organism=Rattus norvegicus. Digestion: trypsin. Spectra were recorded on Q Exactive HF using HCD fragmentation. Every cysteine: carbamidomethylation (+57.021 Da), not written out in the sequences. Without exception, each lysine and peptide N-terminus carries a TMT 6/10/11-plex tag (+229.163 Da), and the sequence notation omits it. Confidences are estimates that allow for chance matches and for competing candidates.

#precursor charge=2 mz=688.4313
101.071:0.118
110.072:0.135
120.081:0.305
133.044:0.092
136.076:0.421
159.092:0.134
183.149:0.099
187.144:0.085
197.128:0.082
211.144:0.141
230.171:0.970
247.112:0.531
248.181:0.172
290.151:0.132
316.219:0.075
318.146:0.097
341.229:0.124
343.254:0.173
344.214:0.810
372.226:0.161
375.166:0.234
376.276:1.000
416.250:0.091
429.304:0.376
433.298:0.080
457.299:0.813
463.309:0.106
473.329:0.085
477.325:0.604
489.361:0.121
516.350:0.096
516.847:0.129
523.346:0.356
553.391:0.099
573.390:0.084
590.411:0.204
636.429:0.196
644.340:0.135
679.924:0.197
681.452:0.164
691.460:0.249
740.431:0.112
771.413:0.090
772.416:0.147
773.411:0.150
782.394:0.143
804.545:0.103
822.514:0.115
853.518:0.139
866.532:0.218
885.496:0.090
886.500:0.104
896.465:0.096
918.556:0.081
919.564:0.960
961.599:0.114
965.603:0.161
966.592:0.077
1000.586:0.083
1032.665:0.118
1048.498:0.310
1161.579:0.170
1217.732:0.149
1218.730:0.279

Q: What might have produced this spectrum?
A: NLPWLFK
Confidence: 0.99

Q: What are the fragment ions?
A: 120.081 = Imm-F | 159.092 = Imm-W | 183.149 = int LP-CO | 211.144 = int LP | 230.171 = intact tag | 316.219 = a1 | 344.214 = b1 | 376.276 = y1 | 429.304 = a2 | 457.299 = b2 | 523.346 = y2 | 636.429 = y3 | 679.924 = prec-NH3++ | 740.431 = b4 | 822.514 = y4 | 853.518 = b5 | 919.564 = y5 | 1000.586 = b6

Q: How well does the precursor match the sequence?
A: The expected m/z is 688.4287, making the error +3.7 ppm.

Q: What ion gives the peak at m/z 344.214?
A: At m/z 344.214: b1, corresponding to the first residue (N), charge 1+.

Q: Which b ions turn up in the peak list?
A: b1, b2, b4, b5 and b6.

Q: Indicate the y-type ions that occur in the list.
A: y1, y2, y3, y4 and y5.